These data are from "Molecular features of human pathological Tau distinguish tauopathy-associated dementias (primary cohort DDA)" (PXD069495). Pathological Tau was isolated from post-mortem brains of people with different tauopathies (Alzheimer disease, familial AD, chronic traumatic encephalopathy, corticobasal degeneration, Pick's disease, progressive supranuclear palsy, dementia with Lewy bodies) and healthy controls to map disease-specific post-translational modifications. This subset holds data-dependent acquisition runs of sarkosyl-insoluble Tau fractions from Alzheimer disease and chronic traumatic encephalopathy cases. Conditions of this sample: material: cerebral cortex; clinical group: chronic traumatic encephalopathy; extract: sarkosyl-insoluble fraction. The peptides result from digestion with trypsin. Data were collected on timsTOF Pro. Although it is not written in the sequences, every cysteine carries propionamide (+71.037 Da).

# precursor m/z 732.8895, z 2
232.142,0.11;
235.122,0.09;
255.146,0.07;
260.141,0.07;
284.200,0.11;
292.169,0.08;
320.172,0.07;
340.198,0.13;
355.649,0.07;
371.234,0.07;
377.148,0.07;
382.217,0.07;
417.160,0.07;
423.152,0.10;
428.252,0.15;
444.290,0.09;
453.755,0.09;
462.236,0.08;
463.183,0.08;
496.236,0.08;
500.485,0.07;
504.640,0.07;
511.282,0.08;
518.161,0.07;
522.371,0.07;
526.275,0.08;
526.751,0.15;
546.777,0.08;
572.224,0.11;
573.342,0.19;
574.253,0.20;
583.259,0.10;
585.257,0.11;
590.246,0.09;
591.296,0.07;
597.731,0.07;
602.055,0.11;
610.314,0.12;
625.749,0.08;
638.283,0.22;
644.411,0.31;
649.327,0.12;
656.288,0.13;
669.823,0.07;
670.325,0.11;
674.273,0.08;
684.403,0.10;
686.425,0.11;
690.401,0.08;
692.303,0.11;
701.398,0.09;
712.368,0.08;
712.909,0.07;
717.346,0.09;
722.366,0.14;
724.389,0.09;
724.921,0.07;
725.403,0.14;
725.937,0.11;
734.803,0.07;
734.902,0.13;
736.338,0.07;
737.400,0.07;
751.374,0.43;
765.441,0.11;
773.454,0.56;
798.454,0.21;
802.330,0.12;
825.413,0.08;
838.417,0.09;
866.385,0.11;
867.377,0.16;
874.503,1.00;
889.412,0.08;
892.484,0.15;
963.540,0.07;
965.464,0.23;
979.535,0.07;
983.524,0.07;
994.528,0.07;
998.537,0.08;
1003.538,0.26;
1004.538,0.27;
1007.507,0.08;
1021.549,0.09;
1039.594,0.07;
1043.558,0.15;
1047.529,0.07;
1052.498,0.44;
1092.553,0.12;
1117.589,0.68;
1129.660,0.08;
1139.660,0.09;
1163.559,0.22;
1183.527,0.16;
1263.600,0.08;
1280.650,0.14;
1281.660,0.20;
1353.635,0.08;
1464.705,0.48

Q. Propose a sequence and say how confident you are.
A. ALYNETESLLVGR
Confidence in the match: near certain, 99%

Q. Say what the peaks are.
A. y8 (874.503); y10 (1117.589); y7 (773.454); y6 (644.411); y9 M+1 (1004.538); y9 (1003.538); y11 M+1 (1281.660); b5-NH3 (574.253); y11 (1280.650); y2 (232.142); y4 (444.290); b4 (462.236)

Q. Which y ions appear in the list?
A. y2, y4, y6, y7, y8, y9, y10 and y11.